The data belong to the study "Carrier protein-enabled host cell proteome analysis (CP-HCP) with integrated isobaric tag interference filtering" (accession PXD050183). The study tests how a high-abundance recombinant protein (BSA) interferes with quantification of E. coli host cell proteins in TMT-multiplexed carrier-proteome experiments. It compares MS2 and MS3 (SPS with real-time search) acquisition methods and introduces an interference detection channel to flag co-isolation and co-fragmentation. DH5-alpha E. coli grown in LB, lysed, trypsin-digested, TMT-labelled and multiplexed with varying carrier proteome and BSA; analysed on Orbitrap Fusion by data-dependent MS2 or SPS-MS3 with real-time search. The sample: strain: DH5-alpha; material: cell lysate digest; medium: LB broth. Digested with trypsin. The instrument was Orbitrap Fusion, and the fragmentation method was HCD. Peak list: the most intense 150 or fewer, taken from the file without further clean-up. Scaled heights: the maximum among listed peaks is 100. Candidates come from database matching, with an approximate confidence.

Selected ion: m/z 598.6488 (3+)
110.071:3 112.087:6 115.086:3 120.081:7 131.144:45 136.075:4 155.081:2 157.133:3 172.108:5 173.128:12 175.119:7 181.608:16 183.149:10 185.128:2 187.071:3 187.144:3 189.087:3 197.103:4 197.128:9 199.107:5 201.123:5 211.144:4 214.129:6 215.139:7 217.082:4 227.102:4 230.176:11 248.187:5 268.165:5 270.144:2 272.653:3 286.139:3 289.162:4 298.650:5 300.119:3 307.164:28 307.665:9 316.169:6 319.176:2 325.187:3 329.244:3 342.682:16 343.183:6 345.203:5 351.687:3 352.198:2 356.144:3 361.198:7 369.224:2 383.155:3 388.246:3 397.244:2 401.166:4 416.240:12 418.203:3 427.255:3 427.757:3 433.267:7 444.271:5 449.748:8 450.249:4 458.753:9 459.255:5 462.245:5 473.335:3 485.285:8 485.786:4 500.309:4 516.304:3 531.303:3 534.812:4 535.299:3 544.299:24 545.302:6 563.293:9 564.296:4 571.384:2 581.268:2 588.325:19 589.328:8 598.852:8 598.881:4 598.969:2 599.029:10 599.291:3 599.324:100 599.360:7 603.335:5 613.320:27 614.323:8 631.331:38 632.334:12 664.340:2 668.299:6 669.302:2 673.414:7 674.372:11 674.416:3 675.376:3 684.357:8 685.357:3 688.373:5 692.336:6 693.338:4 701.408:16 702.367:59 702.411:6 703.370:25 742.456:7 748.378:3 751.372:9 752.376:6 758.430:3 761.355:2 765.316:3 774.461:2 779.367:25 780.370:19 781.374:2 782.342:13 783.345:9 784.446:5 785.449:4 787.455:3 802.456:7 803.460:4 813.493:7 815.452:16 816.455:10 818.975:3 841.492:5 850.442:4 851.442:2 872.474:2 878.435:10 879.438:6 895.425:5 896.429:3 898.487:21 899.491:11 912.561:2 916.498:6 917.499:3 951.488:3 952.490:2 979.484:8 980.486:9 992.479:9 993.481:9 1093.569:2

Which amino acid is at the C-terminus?
R, arginine.

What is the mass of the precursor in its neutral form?
That works out to 1792.925 Da: (m/z − 1.00728) × 3.

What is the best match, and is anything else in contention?
[+229.1629]-VDSGLTPLNSYENR [firm]

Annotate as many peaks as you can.
112.087 = imm(R-NH3), 131.144 = reporter, 136.075 = imm(Y), 175.119 = y1, 289.162 = y2, 329.244 = b1, 383.155 = y6-NH3++, 418.203 = y3, 444.271 = b2, 531.303 = b3, 581.268 = y4, 588.325 = b4, 589.328 = b4 M+1, 668.299 = y5, 669.302 = y5 M+1, 701.408 = b5, 702.411 = b5 M+1, 765.316 = y6-NH3, 774.461 = a6, 782.342 = y6, 783.345 = y6 M+1, 784.446 = b6-H2O, 785.449 = b6-H2O M+1, 802.456 = b6, 803.460 = b6 M+1, 895.425 = y7, 896.429 = y7 M+1, 992.479 = y8, 993.481 = y8 M+1

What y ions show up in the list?
y1, y2, y3, y4, y5, y6, y7 and y8.

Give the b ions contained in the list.
b1, b2, b3, b4, b5 and b6.

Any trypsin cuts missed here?
No site was missed.

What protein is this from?
Stress response kinase A (srkA, Q8X8H9), residues 27 to 40.